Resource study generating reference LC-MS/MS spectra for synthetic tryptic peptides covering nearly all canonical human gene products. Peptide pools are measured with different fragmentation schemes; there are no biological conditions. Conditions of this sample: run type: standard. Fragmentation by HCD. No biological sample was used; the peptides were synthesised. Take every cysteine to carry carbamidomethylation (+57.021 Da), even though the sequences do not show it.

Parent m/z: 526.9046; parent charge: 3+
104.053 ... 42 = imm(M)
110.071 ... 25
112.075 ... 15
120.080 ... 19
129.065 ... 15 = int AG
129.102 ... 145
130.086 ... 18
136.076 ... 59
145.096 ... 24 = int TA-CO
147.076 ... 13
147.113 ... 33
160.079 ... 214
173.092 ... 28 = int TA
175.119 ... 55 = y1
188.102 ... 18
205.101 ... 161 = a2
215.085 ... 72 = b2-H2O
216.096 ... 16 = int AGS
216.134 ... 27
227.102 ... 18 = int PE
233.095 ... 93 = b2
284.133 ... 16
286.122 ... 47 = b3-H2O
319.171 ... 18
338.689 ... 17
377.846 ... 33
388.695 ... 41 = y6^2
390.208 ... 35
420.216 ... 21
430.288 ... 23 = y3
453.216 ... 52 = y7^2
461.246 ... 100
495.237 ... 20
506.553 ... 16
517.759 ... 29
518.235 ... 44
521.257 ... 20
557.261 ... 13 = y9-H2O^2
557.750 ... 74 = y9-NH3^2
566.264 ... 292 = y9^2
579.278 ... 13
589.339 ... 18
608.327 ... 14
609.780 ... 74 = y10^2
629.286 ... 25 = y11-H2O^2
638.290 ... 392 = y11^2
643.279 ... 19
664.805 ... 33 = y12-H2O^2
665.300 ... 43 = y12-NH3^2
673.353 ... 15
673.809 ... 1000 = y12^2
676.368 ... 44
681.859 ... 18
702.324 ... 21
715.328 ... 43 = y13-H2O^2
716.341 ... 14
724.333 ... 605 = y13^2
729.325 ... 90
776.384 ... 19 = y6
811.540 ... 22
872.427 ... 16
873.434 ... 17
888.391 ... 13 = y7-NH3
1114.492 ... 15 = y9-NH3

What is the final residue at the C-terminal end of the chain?
R = arginine.

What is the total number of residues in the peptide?
14 residues.

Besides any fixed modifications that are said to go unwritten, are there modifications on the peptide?
No, none to report.

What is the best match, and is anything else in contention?
MTAGSPEECGEVRR
How sure: secure, 99%
Alternative assignments: none close

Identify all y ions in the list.
y1, y3, y6, y7, y9, y10, y11, y12 and y13.